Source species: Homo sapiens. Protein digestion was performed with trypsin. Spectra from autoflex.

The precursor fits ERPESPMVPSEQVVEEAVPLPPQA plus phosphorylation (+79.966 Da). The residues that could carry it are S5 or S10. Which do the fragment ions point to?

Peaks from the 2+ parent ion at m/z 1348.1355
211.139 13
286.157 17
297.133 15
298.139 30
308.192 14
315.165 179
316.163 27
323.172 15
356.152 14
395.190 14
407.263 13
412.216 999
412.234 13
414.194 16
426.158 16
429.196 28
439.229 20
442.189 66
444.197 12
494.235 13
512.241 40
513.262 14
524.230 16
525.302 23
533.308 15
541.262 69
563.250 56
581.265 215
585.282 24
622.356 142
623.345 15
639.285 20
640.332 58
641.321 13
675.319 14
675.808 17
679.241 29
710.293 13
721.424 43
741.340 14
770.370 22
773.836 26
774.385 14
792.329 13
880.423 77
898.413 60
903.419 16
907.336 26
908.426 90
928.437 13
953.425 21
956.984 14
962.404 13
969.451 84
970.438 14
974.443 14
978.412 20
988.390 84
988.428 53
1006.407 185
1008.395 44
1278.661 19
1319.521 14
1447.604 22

A modification at S5 accounts for b5 at 679.241, b7 at 907.336 and b8 at 1006.407, whereas one at S10 does not. Answer: S5 (ERPES[+79.9663]PMVPSEQVVEEAVPLPPQA).

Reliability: firm, 99%
Explained peaks:
ion	m/z
y3-NH3	298.139
y3	315.165
int. PPQ	323.172
y4-NH3	395.190
int. VPLP	407.263
y4	412.216
int. VEEA	429.196
int. PSEQ	442.189
b4-H2O	494.235
b4	512.241
y5	525.302
int. PLPPQ	533.308
int. PSEQV	541.262
b5-H3PO4	581.265
y6	622.356
int. PSEQVV	640.332
b12-H3PO4(2+)	675.319
b5	679.241
y7	721.424
b13(2+)	773.836
b14-H3PO4(2+)	774.385
b16-H3PO4(2+)	903.419
b7	907.336
b8-H3PO4	908.426
a8	978.412
b8-H2O	988.390
b8	1006.407
b11	1319.521
b12	1447.604